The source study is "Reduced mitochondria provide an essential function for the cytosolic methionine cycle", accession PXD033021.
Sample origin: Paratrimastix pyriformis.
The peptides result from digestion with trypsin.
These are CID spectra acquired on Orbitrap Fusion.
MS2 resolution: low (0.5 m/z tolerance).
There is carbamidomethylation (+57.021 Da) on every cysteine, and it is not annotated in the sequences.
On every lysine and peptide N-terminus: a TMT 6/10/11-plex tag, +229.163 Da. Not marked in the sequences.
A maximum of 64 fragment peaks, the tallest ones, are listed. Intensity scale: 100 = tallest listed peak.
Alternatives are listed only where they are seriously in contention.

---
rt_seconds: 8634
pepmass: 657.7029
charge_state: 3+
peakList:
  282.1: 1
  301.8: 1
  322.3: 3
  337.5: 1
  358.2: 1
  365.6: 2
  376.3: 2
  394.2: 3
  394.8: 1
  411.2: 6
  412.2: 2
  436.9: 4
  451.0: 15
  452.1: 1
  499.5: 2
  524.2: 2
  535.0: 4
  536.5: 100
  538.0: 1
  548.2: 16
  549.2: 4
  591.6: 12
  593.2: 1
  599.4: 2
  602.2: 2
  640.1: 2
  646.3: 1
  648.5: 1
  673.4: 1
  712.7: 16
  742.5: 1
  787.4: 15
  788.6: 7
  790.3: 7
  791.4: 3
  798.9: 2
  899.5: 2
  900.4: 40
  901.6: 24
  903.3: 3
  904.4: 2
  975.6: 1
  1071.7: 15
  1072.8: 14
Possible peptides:
1. QPFAGGIPAIEIPQ[Deamidated]FR (90%)
Mods: deamidation on Q14 | Formula: C90[13C]4H144N21[15N]O24 | Theoretical neutral mass: 1970.0828 Da | Precursor error: +2.0 ppm | Intensity explained: 84% | Cleavages seen: 7 of 15 | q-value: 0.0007 | Source protein: dihydropyrimidine dehydrogenase (NADP(+)) (PAPYR_2780, A0ABQ8UP25) | Protein's organism: Paratrimastix pyriformis
What each peak is: 548.2 y4, 790.3 y6, 903.3 y7, 1071.7 y9, 536.5 y9^2+, 602.2 b3, 787.4 b6, 394.2 b6^2+, 900.4 b7, 499.5 b8^2+, 535.0 b9^2+, 591.6 b10^2+, 712.7 b12^2+, 451.0 b7^2+ or y3, 549.2 y4 isotope, 788.6 b6 isotope, 791.4 y6 isotope, 901.6 b7 isotope, 904.4 y7 isotope